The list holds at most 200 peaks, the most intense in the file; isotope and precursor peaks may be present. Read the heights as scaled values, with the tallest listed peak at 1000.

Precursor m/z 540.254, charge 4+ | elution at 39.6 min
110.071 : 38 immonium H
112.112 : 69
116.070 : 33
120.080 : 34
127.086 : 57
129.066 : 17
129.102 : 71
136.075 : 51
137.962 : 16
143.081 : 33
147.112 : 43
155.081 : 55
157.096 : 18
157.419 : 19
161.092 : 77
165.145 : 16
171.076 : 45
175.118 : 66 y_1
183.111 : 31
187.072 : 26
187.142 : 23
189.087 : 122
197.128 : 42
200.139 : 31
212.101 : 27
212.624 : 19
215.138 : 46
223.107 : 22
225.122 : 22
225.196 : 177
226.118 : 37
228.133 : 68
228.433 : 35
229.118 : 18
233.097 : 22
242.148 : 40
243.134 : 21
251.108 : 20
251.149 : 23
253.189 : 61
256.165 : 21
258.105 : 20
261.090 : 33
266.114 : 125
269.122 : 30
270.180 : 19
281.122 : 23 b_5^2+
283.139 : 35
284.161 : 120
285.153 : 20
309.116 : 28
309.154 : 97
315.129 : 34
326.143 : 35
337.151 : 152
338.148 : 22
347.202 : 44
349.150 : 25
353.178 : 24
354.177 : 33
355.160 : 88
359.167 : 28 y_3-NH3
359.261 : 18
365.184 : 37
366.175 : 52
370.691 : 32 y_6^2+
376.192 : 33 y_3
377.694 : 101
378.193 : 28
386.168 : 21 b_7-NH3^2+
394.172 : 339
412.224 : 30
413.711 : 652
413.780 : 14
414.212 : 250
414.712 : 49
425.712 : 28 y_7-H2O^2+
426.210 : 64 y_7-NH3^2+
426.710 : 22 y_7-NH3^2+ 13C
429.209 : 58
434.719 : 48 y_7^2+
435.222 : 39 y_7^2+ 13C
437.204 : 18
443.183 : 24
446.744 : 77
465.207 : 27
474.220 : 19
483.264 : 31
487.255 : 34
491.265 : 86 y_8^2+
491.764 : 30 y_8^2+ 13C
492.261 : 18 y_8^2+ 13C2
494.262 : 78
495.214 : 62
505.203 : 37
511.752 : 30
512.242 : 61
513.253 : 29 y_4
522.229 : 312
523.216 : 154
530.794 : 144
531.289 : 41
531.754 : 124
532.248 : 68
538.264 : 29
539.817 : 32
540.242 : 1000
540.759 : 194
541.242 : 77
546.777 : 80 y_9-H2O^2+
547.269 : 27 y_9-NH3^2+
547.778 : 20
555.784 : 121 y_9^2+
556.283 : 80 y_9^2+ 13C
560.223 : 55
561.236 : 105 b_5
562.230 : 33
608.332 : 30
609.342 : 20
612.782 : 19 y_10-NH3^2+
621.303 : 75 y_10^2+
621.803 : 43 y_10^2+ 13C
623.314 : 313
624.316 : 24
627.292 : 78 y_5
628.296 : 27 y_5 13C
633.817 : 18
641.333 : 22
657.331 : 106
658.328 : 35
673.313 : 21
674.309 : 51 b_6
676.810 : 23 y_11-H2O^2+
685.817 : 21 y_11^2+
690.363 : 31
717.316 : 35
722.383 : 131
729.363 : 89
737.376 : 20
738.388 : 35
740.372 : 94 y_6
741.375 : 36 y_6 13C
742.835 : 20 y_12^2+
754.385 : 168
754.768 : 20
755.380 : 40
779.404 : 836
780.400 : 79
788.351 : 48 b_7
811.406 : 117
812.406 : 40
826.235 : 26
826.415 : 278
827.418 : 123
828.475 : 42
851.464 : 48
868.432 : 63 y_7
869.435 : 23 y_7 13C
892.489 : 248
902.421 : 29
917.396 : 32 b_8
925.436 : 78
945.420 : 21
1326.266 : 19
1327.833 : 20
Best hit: KMEGDLNEMEIQLNHSNR
Conf.: 99%
Competing matches: none found
Modified residues: none
Calculated monoisotopic mass: 2156.9943 Da
Matched intensity: 14%
Bonds covered: 12 of 17
Observed mass: 2156.987 Da
Order taken from the database: K1-D5, S16-N17

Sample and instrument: The material is from Rattus norvegicus. The study profiles the proteins in two decellularized rat-derived scaffolds to judge their capacity to induce vascular regeneration as vascular grafts. It compares a decellularized polycaprolactone fiber skeleton reinforced biotube with decellularized thoracic artery using label-free proteomics. Experimental condition: material: decellularized polycaprolactone fiber reinforced biotube. Protein digestion was performed with trypsin. Data were collected with HCD fragmentation on Orbitrap Fusion.